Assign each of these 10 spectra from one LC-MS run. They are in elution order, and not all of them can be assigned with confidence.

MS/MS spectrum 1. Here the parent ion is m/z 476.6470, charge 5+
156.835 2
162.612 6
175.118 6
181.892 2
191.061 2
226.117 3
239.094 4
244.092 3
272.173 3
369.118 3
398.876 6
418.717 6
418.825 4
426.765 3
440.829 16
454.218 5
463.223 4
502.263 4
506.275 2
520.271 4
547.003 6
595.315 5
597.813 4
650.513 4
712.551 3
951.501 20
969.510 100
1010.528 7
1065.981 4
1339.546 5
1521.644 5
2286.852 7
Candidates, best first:
#1 NEKEVHTSLFPQPVRDTPER (highly likely)
Mass error: +0.3 ppm
Backbone bonds with an ion: 6 of 19
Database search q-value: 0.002
Annotation:
156.835 2 unknown
162.612 6 unknown
175.118 6 y(1)
181.892 2 unknown
191.061 2 unknown
226.117 3 int(PQ)
239.094 4 unknown
244.092 3 b(2)
272.173 3 unknown
369.118 3 unknown
398.876 6 y(10)(3+)
418.717 6 unknown
418.825 4 unknown
426.765 3 unknown
440.829 16 unknown
454.218 5 b(8)-H2O(2+)
463.223 4 b(8)(2+)
502.263 4 y(4)
506.275 2 unknown
520.271 4 unknown
547.003 6 unknown
595.315 5 unknown
597.813 4 y(10)(2+)
650.513 4 unknown
712.551 3 unknown
951.501 20 y(8)-H2O
969.510 100 y(8)
1010.528 7 unknown
1065.981 4 unknown
1339.546 5 unknown
1521.644 5 unknown
2286.852 7 unknown

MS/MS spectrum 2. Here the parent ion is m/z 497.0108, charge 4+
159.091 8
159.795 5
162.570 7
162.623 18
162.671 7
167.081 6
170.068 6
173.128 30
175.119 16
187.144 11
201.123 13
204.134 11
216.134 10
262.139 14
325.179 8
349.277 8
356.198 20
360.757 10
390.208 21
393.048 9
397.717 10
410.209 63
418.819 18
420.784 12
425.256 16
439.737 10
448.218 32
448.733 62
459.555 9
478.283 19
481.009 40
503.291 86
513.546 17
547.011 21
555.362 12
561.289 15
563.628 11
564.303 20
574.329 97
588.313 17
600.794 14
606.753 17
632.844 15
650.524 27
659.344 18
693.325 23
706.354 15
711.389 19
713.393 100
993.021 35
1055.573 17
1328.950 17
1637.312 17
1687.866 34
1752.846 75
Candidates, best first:
#1 SKQEALKNDLM(+15.99)HALSQR (almost certain)
Mass error: -1.0 ppm
Backbone bonds with an ion: 8 of 16
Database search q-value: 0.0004
Annotation:
159.091 8 unknown
159.795 5 unknown
162.570 7 unknown
162.623 18 unknown
162.671 7 unknown
167.081 6 unknown
170.068 6 unknown
173.128 30 unknown
175.119 16 y(1)
187.144 11 unknown
201.123 13 unknown
204.134 11 unknown
216.134 10 b(2)
262.139 14 unknown
325.179 8 unknown
349.277 8 unknown
356.198 20 y(6)(2+)
360.757 10 unknown
390.208 21 y(3)
393.048 9 unknown
397.717 10 unknown
410.209 63 unknown
418.819 18 unknown
420.784 12 unknown
425.256 16 unknown
439.737 10 unknown
448.218 32 unknown
448.733 62 unknown
459.555 9 unknown
478.283 19 unknown
481.009 40 precursor-CH4SO(4+)
503.291 86 y(4)
513.546 17 unknown
547.011 21 unknown
555.362 12 unknown
561.289 15 unknown
563.628 11 unknown
564.303 20 b(10)(2+)
574.329 97 y(5)
588.313 17 unknown
600.794 14 y(10)(2+)
606.753 17 unknown
632.844 15 unknown
650.524 27 unknown
659.344 18 unknown
693.325 23 unknown
706.354 15 b(12)(2+)
711.389 19 y(6)
713.393 100 unknown
993.021 35 unknown
1055.573 17 unknown
1328.950 17 unknown
1637.312 17 unknown
1687.866 34 unknown
1752.846 75 unknown

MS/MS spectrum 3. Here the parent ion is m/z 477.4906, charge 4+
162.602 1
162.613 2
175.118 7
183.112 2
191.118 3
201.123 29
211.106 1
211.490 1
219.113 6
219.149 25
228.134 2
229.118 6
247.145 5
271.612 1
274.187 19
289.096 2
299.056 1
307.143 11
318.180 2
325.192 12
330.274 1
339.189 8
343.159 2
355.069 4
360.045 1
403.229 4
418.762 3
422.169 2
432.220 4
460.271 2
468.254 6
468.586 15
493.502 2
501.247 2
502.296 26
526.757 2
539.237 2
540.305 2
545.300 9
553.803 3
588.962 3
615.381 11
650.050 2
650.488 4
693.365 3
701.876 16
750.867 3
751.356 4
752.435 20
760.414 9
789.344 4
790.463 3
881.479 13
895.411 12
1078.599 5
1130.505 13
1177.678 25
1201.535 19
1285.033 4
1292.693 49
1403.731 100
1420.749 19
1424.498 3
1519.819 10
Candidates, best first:
#1 AAFVQDVS(+79.97)KEHIVEVR (almost certain)
Mass error: -0.9 ppm
Backbone bonds with an ion: 8 of 15
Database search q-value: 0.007
Annotation:
162.602 1 unknown
162.613 2 unknown
175.118 7 y(1)
183.112 2 unknown
191.118 3 unknown
201.123 29 unknown
211.106 1 unknown
211.490 1 unknown
219.113 6 unknown
219.149 25 unknown
228.134 2 unknown
229.118 6 unknown
247.145 5 unknown
271.612 1 unknown
274.187 19 y(2)
289.096 2 unknown
299.056 1 unknown
307.143 11 unknown
318.180 2 int(AFV)
325.192 12 unknown
330.274 1 unknown
339.189 8 unknown
343.159 2 int(VQD)
355.069 4 unknown
360.045 1 unknown
403.229 4 y(3)
418.762 3 unknown
422.169 2 unknown
432.220 4 unknown
460.271 2 unknown
468.254 6 unknown
468.586 15 unknown
493.502 2 unknown
501.247 2 unknown
502.296 26 y(4)
526.757 2 unknown
539.237 2 unknown
540.305 2 unknown
545.300 9 unknown
553.803 3 unknown
588.962 3 y(14)(3+)
615.381 11 y(5)
650.050 2 unknown
650.488 4 unknown
693.365 3 unknown
701.876 16 unknown
750.867 3 y(12)-H2O(2+)
751.356 4 y(12)-NH3(2+)
752.435 20 y(6)
760.414 9 y(13)-H3PO4(2+)
789.344 4 unknown
790.463 3 unknown
881.479 13 y(7)
895.411 12 unknown
1078.599 5 y(9)-H3PO4
1130.505 13 unknown
1177.678 25 y(10)-H3PO4
1201.535 19 unknown
1285.033 4 unknown
1292.693 49 y(11)-H3PO4
1403.731 100 unknown
1420.749 19 y(12)-H3PO4
1424.498 3 unknown
1519.819 10 y(13)-H3PO4

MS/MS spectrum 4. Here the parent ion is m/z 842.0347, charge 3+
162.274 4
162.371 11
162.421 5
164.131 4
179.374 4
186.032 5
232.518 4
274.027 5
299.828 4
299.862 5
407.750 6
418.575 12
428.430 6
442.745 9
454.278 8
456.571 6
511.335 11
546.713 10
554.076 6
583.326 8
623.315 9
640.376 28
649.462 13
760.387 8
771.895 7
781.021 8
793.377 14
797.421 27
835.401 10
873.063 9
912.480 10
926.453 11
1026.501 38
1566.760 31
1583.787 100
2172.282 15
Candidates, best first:
#1 RQILEMS(+79.97)ADEEDTEDVEGHIK (highly likely)
Mass error: -0.5 ppm
Backbone bonds with an ion: 6 of 20
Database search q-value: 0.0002
Annotation:
162.274 4 unknown
162.371 11 unknown
162.421 5 unknown
164.131 4 unknown
179.374 4 unknown
186.032 5 unknown
232.518 4 unknown
274.027 5 unknown
299.828 4 unknown
299.862 5 unknown
407.750 6 unknown
418.575 12 unknown
428.430 6 unknown
442.745 9 unknown
454.278 8 y(4)
456.571 6 unknown
511.335 11 b(4)
546.713 10 unknown
554.076 6 unknown
583.326 8 y(5)
623.315 9 unknown
640.376 28 b(5)
649.462 13 unknown
760.387 8 unknown
771.895 7 unknown
781.021 8 unknown
793.377 14 unknown
797.421 27 y(7)
835.401 10 unknown
873.063 9 unknown
912.480 10 unknown
926.453 11 y(8)
1026.501 38 b(9)-H3PO4
1566.760 31 unknown
1583.787 100 unknown
2172.282 15 unknown

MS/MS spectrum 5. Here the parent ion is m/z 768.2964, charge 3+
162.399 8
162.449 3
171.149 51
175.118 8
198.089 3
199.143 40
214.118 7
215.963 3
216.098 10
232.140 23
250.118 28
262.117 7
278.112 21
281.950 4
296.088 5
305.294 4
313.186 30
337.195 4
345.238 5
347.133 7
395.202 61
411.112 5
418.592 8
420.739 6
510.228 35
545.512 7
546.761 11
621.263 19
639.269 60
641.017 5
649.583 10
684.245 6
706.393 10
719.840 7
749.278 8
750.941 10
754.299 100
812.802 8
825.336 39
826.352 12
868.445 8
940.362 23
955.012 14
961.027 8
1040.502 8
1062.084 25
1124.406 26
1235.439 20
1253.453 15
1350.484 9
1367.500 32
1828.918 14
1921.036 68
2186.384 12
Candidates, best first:
#1 VVNYSQFNES(+79.97)DDADEDYGR (almost certain)
Mass error: -1.1 ppm
Backbone bonds with an ion: 10 of 18
Annotation:
162.399 8 unknown
162.449 3 unknown
171.149 51 a(2)
175.118 8 y(1)
198.089 3 int(SQ-H2O)
199.143 40 b(2)
214.118 7 int(VN)
215.963 3 unknown
216.098 10 int(SQ)
232.140 23 y(2)
250.118 28 int(NY-CO)
262.117 7 int(FN)
278.112 21 int(NY)
281.950 4 unknown
296.088 5 unknown
305.294 4 unknown
313.186 30 b(3)
337.195 4 unknown
345.238 5 unknown
347.133 7 unknown
395.202 61 y(3)
411.112 5 unknown
418.592 8 unknown
420.739 6 unknown
510.228 35 y(4)
545.512 7 unknown
546.761 11 unknown
621.263 19 y(5)-H2O
639.269 60 y(5)
641.017 5 unknown
649.583 10 unknown
684.245 6 y(12)-H3PO4(2+)
706.393 10 unknown
719.840 7 unknown
749.278 8 unknown
750.941 10 unknown
754.299 100 y(6)
812.802 8 unknown
825.336 39 y(7)
826.352 12 unknown
868.445 8 unknown
940.362 23 y(8)
955.012 14 unknown
961.027 8 unknown
1040.502 8 unknown
1062.084 25 unknown
1124.406 26 y(10)-H3PO4
1235.439 20 unknown
1253.453 15 y(11)-H3PO4
1350.484 9 unknown
1367.500 32 y(12)-H3PO4
1828.918 14 unknown
1921.036 68 unknown
2186.384 12 unknown

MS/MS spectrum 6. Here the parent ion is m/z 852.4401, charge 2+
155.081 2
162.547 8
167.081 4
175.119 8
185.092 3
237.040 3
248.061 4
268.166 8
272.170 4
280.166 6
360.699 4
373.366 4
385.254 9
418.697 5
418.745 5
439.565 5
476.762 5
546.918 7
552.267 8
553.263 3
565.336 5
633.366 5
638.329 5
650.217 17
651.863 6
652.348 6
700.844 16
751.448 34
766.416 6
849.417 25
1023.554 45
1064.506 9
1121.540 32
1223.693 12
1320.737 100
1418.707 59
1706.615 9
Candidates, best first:
#1 ATLPSLGNTPSLS(+79.97)PIR (more likely than not)
#2 ATLPSLGNTPS(+79.97)LSPIR (less likely)
Annotation for the first candidate:
155.081 2 b(2)-H2O
162.547 8 unknown
167.081 4 int(PS-H2O)
175.119 8 y(1)
185.092 3 int(PS)
237.040 3 unknown
248.061 4 unknown
268.166 8 b(3)-H2O
272.170 4 unknown
280.166 6 unknown
360.699 4 unknown
373.366 4 unknown
385.254 9 y(3)
418.697 5 unknown
418.745 5 unknown
439.565 5 unknown
476.762 5 unknown
546.918 7 unknown
552.267 8 y(10)-H2O(2+)
553.263 3 unknown
565.336 5 b(6)-H2O
633.366 5 unknown
638.329 5 unknown
650.217 17 unknown
651.863 6 unknown
652.348 6 unknown
700.844 16 y(13)-H2O(2+)
751.448 34 y(7)-H3PO4
766.416 6 unknown
849.417 25 y(7)
1023.554 45 y(10)-H3PO4
1064.506 9 y(9)
1121.540 32 y(10)
1223.693 12 y(12)-H3PO4
1320.737 100 y(13)-H3PO4
1418.707 59 y(13)
1706.615 9 unknown

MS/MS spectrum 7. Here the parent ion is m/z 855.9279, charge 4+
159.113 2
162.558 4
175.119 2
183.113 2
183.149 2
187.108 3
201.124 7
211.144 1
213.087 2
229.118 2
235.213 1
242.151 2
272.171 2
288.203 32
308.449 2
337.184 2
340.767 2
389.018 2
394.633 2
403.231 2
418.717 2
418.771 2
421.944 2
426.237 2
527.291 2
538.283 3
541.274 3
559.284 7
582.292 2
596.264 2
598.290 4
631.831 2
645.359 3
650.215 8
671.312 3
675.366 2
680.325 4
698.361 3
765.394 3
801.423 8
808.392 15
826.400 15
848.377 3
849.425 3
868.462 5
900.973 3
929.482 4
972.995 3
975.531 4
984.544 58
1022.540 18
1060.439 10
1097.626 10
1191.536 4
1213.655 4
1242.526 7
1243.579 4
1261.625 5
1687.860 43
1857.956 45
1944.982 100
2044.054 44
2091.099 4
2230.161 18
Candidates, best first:
#1 EVSSRPST(+79.97)PGLSVVSGISATSEDIPNKIEDLR (about even)
#2 EVSSRPS(+79.97)TPGLSVVSGISATSEDIPNKIEDLR (less likely)
Annotation for the first candidate:
159.113 2 int(VS-CO)
162.558 4 unknown
175.119 2 y(1)
183.113 2 unknown
183.149 2 int(IP-CO)
187.108 3 int(VS)
201.124 7 a(2)
211.144 1 int(IP)
213.087 2 unknown
229.118 2 b(2)
235.213 1 unknown
242.151 2 unknown
272.171 2 unknown
288.203 32 y(2)
308.449 2 unknown
337.184 2 unknown
340.767 2 unknown
389.018 2 unknown
394.633 2 unknown
403.231 2 y(3)
418.717 2 unknown
418.771 2 unknown
421.944 2 unknown
426.237 2 unknown
527.291 2 unknown
538.283 3 unknown
541.274 3 b(5)-H2O
559.284 7 b(5)
582.292 2 unknown
596.264 2 unknown
598.290 4 unknown
631.831 2 unknown
645.359 3 y(5)
650.215 8 unknown
671.312 3 unknown
675.366 2 unknown
680.325 4 b(13)-H2O(2+)
698.361 3 unknown
765.394 3 y(13)(2+)
801.423 8 unknown
808.392 15 unknown
826.400 15 b(8)-H3PO4
848.377 3 unknown
849.425 3 unknown
868.462 5 unknown
900.973 3 y(16)(2+)
929.482 4 y(17)(2+)
972.995 3 y(18)(2+)
975.531 4 unknown
984.544 58 y(8)
1022.540 18 y(19)(2+)
1060.439 10 b(10)-H2O
1097.626 10 y(9)
1191.536 4 b(11)
1213.655 4 unknown
1242.526 7 unknown
1243.579 4 unknown
1261.625 5 unknown
1687.860 43 y(15)
1857.956 45 y(17)
1944.982 100 y(18)
2044.054 44 y(19)
2091.099 4 unknown
2230.161 18 y(21)

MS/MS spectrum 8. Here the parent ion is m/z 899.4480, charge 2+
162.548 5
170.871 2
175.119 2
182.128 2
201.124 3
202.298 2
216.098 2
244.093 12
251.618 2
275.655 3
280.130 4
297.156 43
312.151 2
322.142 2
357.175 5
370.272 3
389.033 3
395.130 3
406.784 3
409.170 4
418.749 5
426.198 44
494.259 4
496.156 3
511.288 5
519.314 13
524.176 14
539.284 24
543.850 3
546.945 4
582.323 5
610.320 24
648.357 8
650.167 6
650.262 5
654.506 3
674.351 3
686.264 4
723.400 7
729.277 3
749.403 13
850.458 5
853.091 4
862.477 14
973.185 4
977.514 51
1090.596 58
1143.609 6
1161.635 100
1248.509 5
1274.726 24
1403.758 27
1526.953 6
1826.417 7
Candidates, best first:
#1 S(+79.97)LNEIAIDLTETGTLK (almost certain)
Mass error: +0.3 ppm
Backbone bonds with an ion: 9 of 15
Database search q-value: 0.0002
Annotation:
162.548 5 unknown
170.871 2 unknown
175.119 2 unknown
182.128 2 unknown
201.124 3 unknown
202.298 2 unknown
216.098 2 int(NE-CO)
244.093 12 int(NE)
251.618 2 unknown
275.655 3 unknown
280.130 4 unknown
297.156 43 b(3)-H3PO4
312.151 2 unknown
322.142 2 unknown
357.175 5 int(LNE)
370.272 3 unknown
389.033 3 unknown
395.130 3 b(3)
406.784 3 unknown
409.170 4 unknown
418.749 5 unknown
426.198 44 b(4)-H3PO4
494.259 4 unknown
496.156 3 unknown
511.288 5 unknown
519.314 13 y(5)
524.176 14 b(4)
539.284 24 b(5)-H3PO4
543.850 3 unknown
546.945 4 unknown
582.323 5 unknown
610.320 24 b(6)-H3PO4
648.357 8 y(6)
650.167 6 unknown
650.262 5 unknown
654.506 3 unknown
674.351 3 unknown
686.264 4 unknown
723.400 7 b(7)-H3PO4
729.277 3 unknown
749.403 13 y(7)
850.458 5 precursor-H3PO4(2+)
853.091 4 unknown
862.477 14 y(8)
973.185 4 unknown
977.514 51 y(9)
1090.596 58 y(10)
1143.609 6 y(11)-H2O
1161.635 100 y(11)
1248.509 5 unknown
1274.726 24 y(12)
1403.758 27 y(13)
1526.953 6 unknown
1826.417 7 unknown

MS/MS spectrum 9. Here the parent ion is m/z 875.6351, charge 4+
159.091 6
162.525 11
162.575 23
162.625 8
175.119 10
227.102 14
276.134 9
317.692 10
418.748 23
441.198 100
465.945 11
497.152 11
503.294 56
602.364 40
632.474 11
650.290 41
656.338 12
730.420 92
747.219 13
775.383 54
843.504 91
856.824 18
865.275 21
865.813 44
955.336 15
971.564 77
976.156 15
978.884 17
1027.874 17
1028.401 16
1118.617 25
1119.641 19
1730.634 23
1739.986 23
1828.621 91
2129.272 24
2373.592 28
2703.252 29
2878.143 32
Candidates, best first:
#1 KTS(+79.97)DDGGES(+79.97)PDHDVEVPEVDLFQLQVNTLR (about even)
#2 KT(+79.97)SDDGGES(+79.97)PDHDVEVPEVDLFQLQVNTLR (less likely)
#3 KT(+79.97)S(+79.97)DDGGESPDHDVEVPEVDLFQLQVNTLR (less likely)
Annotation for the first candidate:
159.091 6 unknown
162.525 11 unknown
162.575 23 unknown
162.625 8 unknown
175.119 10 y(1)
227.102 14 int(PE)
276.134 9 int(FQ)
317.692 10 unknown
418.748 23 unknown
441.198 100 int(PEVD)
465.945 11 unknown
497.152 11 unknown
503.294 56 y(4)
602.364 40 y(5)
632.474 11 unknown
650.290 41 unknown
656.338 12 unknown
730.420 92 y(6)
747.219 13 unknown
775.383 54 unknown
843.504 91 y(7)
856.824 18 unknown
865.275 21 b(15)(2+)
865.813 44 unknown
955.336 15 unknown
971.564 77 y(8)
976.156 15 unknown
978.884 17 b(18)-H3PO4(2+)
1027.874 17 b(18)(2+)
1028.401 16 b(19)-H3PO4(2+)
1118.617 25 y(9)
1119.641 19 unknown
1730.634 23 b(16)-H3PO4
1739.986 23 unknown
1828.621 91 b(16)
2129.272 24 unknown
2373.592 28 unknown
2703.252 29 unknown
2878.143 32 unknown

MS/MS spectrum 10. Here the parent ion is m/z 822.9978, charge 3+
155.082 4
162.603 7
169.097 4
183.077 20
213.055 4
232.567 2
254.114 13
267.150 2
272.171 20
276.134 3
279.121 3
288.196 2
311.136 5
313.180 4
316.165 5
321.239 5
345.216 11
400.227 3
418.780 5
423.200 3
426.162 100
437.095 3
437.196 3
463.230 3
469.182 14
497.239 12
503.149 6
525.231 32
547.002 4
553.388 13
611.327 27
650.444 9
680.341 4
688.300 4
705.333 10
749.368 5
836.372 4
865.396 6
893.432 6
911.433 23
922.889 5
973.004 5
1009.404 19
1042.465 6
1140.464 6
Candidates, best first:
#1 (+42.01)-S(+79.97)AAGDVPAFFQNMGSSS(+79.97)PNQPR (highly likely)
Mass error: +0.1 ppm
Backbone bonds with an ion: 6 of 21
Annotation:
155.082 4 unknown
162.603 7 unknown
169.097 4 int(PA)
183.077 20 b(2)-H3PO4
213.055 4 unknown
232.567 2 unknown
254.114 13 b(3)-H3PO4
267.150 2 unknown
272.171 20 y(2)
276.134 3 int(FQ)
279.121 3 unknown
288.196 2 unknown
311.136 5 b(4)-H3PO4
313.180 4 unknown
316.165 5 int(PAF)
321.239 5 unknown
345.216 11 unknown
400.227 3 y(3)
418.780 5 unknown
423.200 3 int(FFQ)
426.162 100 b(5)-H3PO4
437.095 3 unknown
437.196 3 unknown
463.230 3 int(PAFF)
469.182 14 unknown
497.239 12 y(4)-NH3
503.149 6 unknown
525.231 32 b(6)-H3PO4
547.002 4 unknown
553.388 13 unknown
611.327 27 y(5)
650.444 9 unknown
680.341 4 y(6)-H3PO4
688.300 4 unknown
705.333 10 int(PAFFQN)
749.368 5 unknown
836.372 4 unknown
865.396 6 unknown
893.432 6 unknown
911.433 23 y(9)-H3PO4
922.889 5 y(16)(2+)
973.004 5 unknown
1009.404 19 y(9)
1042.465 6 y(10)-H3PO4
1140.464 6 y(10)

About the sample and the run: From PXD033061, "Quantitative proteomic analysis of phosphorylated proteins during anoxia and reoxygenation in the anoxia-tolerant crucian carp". Source organism: Carassius carassius. enzyme=trypsin. Instrument = Q Exactive.